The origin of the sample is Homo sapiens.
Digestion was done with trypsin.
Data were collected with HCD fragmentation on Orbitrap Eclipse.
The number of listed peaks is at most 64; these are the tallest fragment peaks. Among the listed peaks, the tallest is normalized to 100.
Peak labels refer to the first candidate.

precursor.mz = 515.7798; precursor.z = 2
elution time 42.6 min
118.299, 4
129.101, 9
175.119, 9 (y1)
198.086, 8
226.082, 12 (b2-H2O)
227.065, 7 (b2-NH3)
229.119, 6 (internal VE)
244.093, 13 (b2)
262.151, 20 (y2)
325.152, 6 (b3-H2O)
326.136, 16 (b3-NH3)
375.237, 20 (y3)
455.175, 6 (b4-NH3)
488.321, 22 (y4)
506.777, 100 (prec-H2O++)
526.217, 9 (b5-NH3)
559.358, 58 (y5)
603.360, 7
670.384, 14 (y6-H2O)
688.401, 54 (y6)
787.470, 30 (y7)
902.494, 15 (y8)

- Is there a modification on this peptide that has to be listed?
  No, nothing to report.

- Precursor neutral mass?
  1029.545 Da; that is (m/z − 1.00728) times 2.

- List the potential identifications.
  QDVEALLSR
Reliability: near certain

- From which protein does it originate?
  Integral membrane protein 2A (ITM2A, O43736), residues 19 to 27.

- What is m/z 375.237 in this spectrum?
  Identity of m/z 375.237: y3 - the last 3 residues (LSR), charge 1+.

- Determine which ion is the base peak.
  m/z: 506.777 | Ion: prec-H2O++ | Description: the whole peptide after loss of water

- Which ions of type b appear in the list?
  b2.